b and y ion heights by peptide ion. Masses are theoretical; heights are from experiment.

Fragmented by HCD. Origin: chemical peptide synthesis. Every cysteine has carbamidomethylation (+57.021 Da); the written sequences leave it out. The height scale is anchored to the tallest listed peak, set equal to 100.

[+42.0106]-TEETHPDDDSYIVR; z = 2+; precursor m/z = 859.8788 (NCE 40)
    175.119|75 (y1+)
    273.108|8 (b2+)
    274.187|15 (y2+)
    387.271|9 (y3+)
    402.151|21 (b3+)
    503.198|8 (b4+)
    550.335|6 (y4+)
    637.367|76 (y5+)
    752.394|39 (y6+)
    867.421|33 (y7+)
    982.448|15 (y8+)
    1079.500|100 (y9+)
    1216.559|7 (y10+)

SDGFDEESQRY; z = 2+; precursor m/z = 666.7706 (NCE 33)
    182.081|12 (y1+)
    203.066|36 (b2+)
    260.088|42 (b3+)
    338.182|10 (y2+)
    407.156|2 (b4+)
    466.241|9 (y3+)
    522.183|2 (b5+)
    553.273|46 (y4+)
    682.315|44 (y5+)
    811.358|55 (y6+)
    926.385|100 (y7+)
    1073.453|12 (y8+)
    1130.475|27 (y9+)

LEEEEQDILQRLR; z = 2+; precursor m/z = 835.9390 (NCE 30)
    175.119|40 (y1+)
    243.134|42 (b2+)
    288.203|18 (y2+)
    372.177|22 (b3+)
    399.769|67 (y6++)
    457.283|7 (y7++)
    501.219|12 (b4+)
    521.312|45 (y8++)
    572.363|3 (y4+)
    585.833|53 (y9++)
    630.262|14 (b5+)
    650.354|54 (y10++)
    685.447|4 (y5+)
    692.341|3 (b11++)
    714.876|100 (y11++)
    758.320|2 (b6+)
    779.397|16 (y12++)
    798.531|77 (y6+)
    873.347|36 (b7+)
    913.558|9 (y7+)
    986.431|7 (b8+)
    1041.616|4 (y8+)
    1099.515|2 (b9+)
    1383.675|11 (b11+)
    1496.759|12 (b12+)

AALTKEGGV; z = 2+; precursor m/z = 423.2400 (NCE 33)
    118.086|9 (y1+)
    143.081|42 (b2+)
    175.108|8 (y2+)
    232.129|2 (y3+)
    256.166|5 (b3+)
    352.203|4 (y7++)
    357.213|2 (b4+)
    361.172|9 (y4+)
    489.267|50 (y5+)
    590.314|100 (y6+)
    703.398|34 (y7+)
    774.436|6 (y8+)

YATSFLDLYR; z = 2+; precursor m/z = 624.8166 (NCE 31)
    175.119|14 (y1+)
    235.108|74 (b2+)
    336.155|17 (b3+)
    338.182|9 (y2+)
    340.192|1 (y5++)
    413.727|4 (y6++)
    451.266|28 (y3+)
    457.243|2 (y7++)
    507.766|2 (y8++)
    566.293|43 (y4+)
    679.377|62 (y5+)
    826.446|56 (y6+)
    913.478|66 (y7+)
    1014.525|100 (y8+)
    1085.563|25 (y9+)

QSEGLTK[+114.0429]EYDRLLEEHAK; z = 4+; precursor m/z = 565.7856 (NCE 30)
    147.113|11 (y1+)
    216.098|4 (b2+)
    218.150|11 (y2+)
    345.140|1 (b3+)
    355.209|7 (y3+)
    363.693|1 (y6++)
    402.162|3 (b4+)
    425.223|2 (y10+++)
    484.251|7 (y4+)
    515.246|3 (b5+)
    548.950|23 (y12+++)
    549.949|3 (b13+++)
    555.799|16 (y9++)
    582.632|36 (y13+++)
    613.294|11 (y5+)
    620.327|10 (y14+++)
    637.330|62 (y10++)
    639.334|9 (y15+++)
    682.348|3 (y16+++)
    701.852|100 (y11++)
    705.343|3 (b17+++)
    711.359|5 (y17+++)
    726.378|6 (y6+)
    822.921|21 (y12++)
    824.420|3 (b13++)
    839.462|2 (y7+)
    873.444|24 (y13++)
    958.497|6 (y15++)

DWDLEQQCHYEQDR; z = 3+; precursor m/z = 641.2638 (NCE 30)
    175.119|18 (y1+)
    290.146|5 (y2+)
    302.114|32 (b2+)
    417.140|30 (b3+)
    418.204|11 (y3+)
    424.188|7 (y6++)
    504.204|8 (y7++)
    547.247|18 (y4+)
    568.233|6 (y8++)
    632.262|11 (y9++)
    688.272|13 (b10++)
    696.784|34 (y10++)
    710.310|28 (y5+)
    753.326|43 (y11++)
    810.839|100 (y12++)
    847.369|21 (y6+)
    1007.400|23 (y7+)
    1135.458|14 (y8+)
    1263.517|6 (y9+)
    1392.560|3 (y10+)

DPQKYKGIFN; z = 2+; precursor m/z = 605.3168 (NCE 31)
    133.061|38 (y1+)
    213.087|7 (b2+)
    280.129|25 (y2+)
    341.146|7 (b3+)
    409.214|1 (b7++)
    450.235|1 (y4+)
    465.756|5 (b8++)
    469.241|4 (b4+)
    499.277|5 (y8++)
    539.290|43 (b9++)
    547.803|100 (y9++)
    578.330|5 (y5+)
    632.304|4 (b5+)
    741.393|13 (y6+)
    760.399|2 (b6+)
    817.420|2 (b7+)
    869.488|14 (y7+)
    930.504|7 (b8+)
    997.547|3 (y8+)
    1077.573|5 (b9+)

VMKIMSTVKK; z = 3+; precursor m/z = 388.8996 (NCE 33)
    147.113|100 (y1+)
    231.116|8 (b2+)
    275.208|59 (y2+)
    359.211|4 (b3+)
    374.276|18 (y3+)
    403.744|5 (y7++)
    467.791|17 (y8++)
    472.295|12 (b4+)
    475.324|15 (y4+)
    533.312|12 (y9++)
    562.356|46 (y5+)
    693.396|72 (y6+)
    806.480|86 (y7+)
    934.575|10 (y8+)

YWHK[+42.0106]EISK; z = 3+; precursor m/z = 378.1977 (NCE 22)
    147.113|4 (y1+)
    234.145|8 (y2+)
    244.108|4 (b3++)
    323.692|7 (y5++)
    329.161|3 (b4++)
    347.229|6 (y3+)
    350.150|2 (b2+)
    392.222|40 (y6++)
    393.682|5 (b5++)
    450.224|2 (b6++)
    476.271|8 (y4+)
    485.261|100 (y7++)
    487.209|4 (b3+)
    493.740|3 (b7++)
    646.377|14 (y5+)
    783.436|5 (y6+)
    786.357|4 (b5+)

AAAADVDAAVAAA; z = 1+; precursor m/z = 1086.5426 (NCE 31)
    214.119|18 (b3+)
    285.156|24 (b4+)
    400.183|61 (b5+)
    499.251|68 (b6+)
    614.278|92 (b7+)
    685.315|100 (b8+)
    756.352|66 (b9+)
    855.421|25 (b10+)

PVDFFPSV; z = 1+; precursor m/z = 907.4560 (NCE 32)
    197.128|14 (b2+)
    205.118|3 (y2+)
    302.171|39 (y3+)
    312.155|100 (b3+)
    449.239|16 (y4+)
    459.224|74 (b4+)
    606.292|23 (b5+)
    703.345|3 (b6+)

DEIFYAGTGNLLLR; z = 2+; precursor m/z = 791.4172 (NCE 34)
    175.119|13 (y1+)
    245.077|100 (b2+)
    288.203|6 (y2+)
    358.161|57 (b3+)
    401.287|5 (y3+)
    505.229|8 (b4+)
    514.371|2 (y4+)
    628.414|2 (y5+)
    685.436|10 (y6+)
    786.483|6 (y7+)
    843.505|36 (y8+)
    914.542|35 (y9+)
    1077.605|24 (y10+)
    1224.674|3 (y11+)